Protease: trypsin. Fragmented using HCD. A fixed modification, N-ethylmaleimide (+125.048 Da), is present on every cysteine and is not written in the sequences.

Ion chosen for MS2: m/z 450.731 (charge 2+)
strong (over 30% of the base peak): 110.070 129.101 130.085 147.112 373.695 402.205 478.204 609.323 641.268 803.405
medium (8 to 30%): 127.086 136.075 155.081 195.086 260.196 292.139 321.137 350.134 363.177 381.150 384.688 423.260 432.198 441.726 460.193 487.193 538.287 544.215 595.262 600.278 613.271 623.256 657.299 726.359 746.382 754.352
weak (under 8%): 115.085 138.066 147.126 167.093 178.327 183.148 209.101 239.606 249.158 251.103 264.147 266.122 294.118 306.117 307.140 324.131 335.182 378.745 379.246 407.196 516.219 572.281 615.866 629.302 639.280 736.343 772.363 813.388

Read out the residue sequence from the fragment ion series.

Converting the precursor at m/z 450.731 (2+) to neutral mass gives 899.447 Da.

y ladder as read from the C-terminus, with water plus a proton (19.018) as the base:
y1 147.112: +128.094 = K
y2 260.196: +113.084 = L/I
y3 423.260: +163.064 = Y
y4 538.287: +115.027 = D
y5 609.323: +71.036 = A
y6 746.382: +137.059 = H
y7 803.405: +57.023 = G
Subtract the last y ion from the whole peptide (MH+): 97.05 = P

b series, N-terminal residue first, counted from a proton (1.007):
b2 155.081: +154.074 = a gap that may be G + P (this step gives no order)
b3 292.139: +137.058 = H
b4 363.177: +71.038 = A
b5 478.204: +115.027 = D
b6 641.268: +163.064 = Y
b7 754.352: +113.084 = L/I
Gap from the last b ion to MH+ - H2O: 128.09 = K

The spectrum is assigned to PGHADYIK, calculated mass 899.450 Da. Caveat: nothing in these steps tells L from I.

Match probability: 99%
Fragment matches: y1 +K (147.112); y2 +I (260.196); y3 +Y (423.260); y4 +D (538.287); y5 +A (609.323); y6 +H (746.382); y6(2+) (373.695); y7 +G (803.405); y7(2+) (402.205); b2 +PG (155.081); b3 +H (292.139); b4 +A (363.177); b5 +D (478.204); b5(2+) (239.606); b6 +Y (641.268); b6(2+) (321.137); b7 +I (754.352); y1-H2O (129.101); y1-NH3 (130.085); b5-H2O (460.193); b6-H2O (623.256); b7-H2O (736.343); a2 (127.086); a3 (264.147); a4 (335.182); a6 (613.271); a7 (726.359); precursor-H2O(2+) (441.726); internal-GH-CO (167.093); internal-GH (195.086); internal-HA (209.101); internal-GHA (266.122); internal-HAD (324.131); internal-ADY (350.134); internal-GHAD (381.150); internal-HADY (487.193); imm H (110.070); imm Y (136.075)